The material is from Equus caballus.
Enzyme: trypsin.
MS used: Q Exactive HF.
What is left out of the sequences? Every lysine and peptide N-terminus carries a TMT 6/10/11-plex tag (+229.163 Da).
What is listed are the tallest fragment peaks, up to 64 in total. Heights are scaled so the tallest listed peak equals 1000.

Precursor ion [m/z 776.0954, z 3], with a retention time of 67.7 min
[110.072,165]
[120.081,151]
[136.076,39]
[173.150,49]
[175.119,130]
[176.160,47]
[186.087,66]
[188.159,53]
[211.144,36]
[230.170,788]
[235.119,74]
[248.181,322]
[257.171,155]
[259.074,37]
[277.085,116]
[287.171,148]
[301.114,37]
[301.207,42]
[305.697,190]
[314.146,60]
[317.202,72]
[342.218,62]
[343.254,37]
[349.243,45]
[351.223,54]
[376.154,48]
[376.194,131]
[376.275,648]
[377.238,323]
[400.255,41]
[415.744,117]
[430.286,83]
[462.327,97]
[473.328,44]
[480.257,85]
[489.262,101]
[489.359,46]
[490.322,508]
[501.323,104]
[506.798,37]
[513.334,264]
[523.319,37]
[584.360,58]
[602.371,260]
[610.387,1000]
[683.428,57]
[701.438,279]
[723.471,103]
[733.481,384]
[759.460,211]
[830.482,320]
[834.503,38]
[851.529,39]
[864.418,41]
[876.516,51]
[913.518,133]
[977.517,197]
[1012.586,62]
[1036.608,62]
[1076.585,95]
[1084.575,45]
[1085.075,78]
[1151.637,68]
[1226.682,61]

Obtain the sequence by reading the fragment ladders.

Precursor neutral mass is 2325.264 Da (m/z 776.0954, charge state 3+).

Reading the y ions from the C-terminus, with water plus a proton (19.018) as the start:
y1 376.275: +357.257 = K(+229.16)
y2 513.334: +137.059 = H
y3 610.387: +97.053 = P
y4 723.471: +113.084 = L/I
y5 851.529: +128.058 = Q
y7 1036.608: +185.079 = a gap that fits A + N, or G + Q (order open)
y8 1151.637: +115.029 = D
From the last y ion to the whole peptide (MH+): 1174.63 = an unassigned stretch

b series, reading in from the N-terminus, initial value a proton (1.007):
b1 317.202: +316.195 = S with the terminal +229.16
b2 430.286: +113.084 = L/I
b3 501.323: +71.037 = A
b4 602.371: +101.048 = T
b5 701.438: +99.067 = V
b6 830.482: +129.044 = E
b7 977.517: +147.035 = M(+15.99)
b8 1076.585: +99.068 = V

Between the cleavages of b 1076.585 and y 1151.637, by the precursor mass: 99.06 = V

These steps get as far as SLATVEM(+15.99)VVD{185.079}QLPHK, leaving the gaps open. L = Leu or Ile.

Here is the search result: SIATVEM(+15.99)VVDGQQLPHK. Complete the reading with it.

GQ weighs 185.080, for the gap of 185.079.
Calculated mass 2325.277 Da; observed 2325.264 Da.

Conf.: firm, 99%
Peak identities:
- Imm-H, 110.072
- GQ internal, 186.087
- LP internal, 211.144
- tag ion, 230.170
- PH internal, 235.119
- y2(2+), 257.171
- EM(+15.99)-H2O internal, 259.074
- EM(+15.99) internal, 277.085
- DGQ internal, 301.114
- y3(2+), 305.697
- GQQ internal, 314.146
- b1, 317.202
- VEM(+15.99) internal, 376.154
- y1, 376.275
- b2, 430.286
- a3, 473.328
- b3, 501.323
- y2, 513.334
- b4-H2O, 584.360
- b4, 602.371
- y3, 610.387
- b5-H2O, 683.428
- b5, 701.438
- y4, 723.471
- b6, 830.482
- y5-NH3, 834.503
- y5, 851.529
- b7-CH4SO, 913.518
- b7, 977.517
- b8-CH4SO, 1012.586
- y7, 1036.608
- b8, 1076.585
- y8, 1151.637
- b10-CH4SO, 1226.682